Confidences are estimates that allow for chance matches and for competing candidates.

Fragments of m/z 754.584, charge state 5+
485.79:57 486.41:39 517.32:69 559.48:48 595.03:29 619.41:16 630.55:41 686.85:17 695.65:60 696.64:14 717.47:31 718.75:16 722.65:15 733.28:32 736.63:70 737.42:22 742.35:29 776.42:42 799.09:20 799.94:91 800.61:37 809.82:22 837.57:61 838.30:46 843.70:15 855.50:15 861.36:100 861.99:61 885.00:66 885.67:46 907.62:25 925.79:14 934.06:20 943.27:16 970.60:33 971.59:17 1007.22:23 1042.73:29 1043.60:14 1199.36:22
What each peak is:
517.32  y4
630.55  y5
717.47  y6
970.60  y9
485.79  y9^2+
559.48  y10^2+
595.03  y11^2+
686.85  y13^2+
722.65  y14^2+
907.62  b16^2+
1007.22  b18^2+
1042.73  b19^2+
695.65  b19^3+
733.28  b20^3+
776.42  b21^3+
1199.36  b22^2+
861.36  b24^3+
885.00  b25^3+
843.70  y16^2+ or y24^3+
855.50  y8-H2O or b24-H2O^3+
943.27  y18^2+ or b17^2+
971.59  y9 M+1
Top hit: AHAESINLEFEKDISEAQALEALAAFPGVSIINDR, probability 0.90
Mods: none | Elemental formula: C166H262N44O56 | Monoisotopic mass: 3767.9006 Da | Explained intensity: 56% | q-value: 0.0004 | Organism: Chlamydomonas reinhardtii | Measured neutral mass: 3767.884 Da | Order not shown by the fragments: A1-E16, A17-Q18, L23-A24, P27-V29, I32-R35

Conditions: The sample comes from Chlamydomonas reinhardtii. Peptides were produced with trypsin as the protease. Low-resolution MS/MS; allow 0.5 m/z on fragment masses.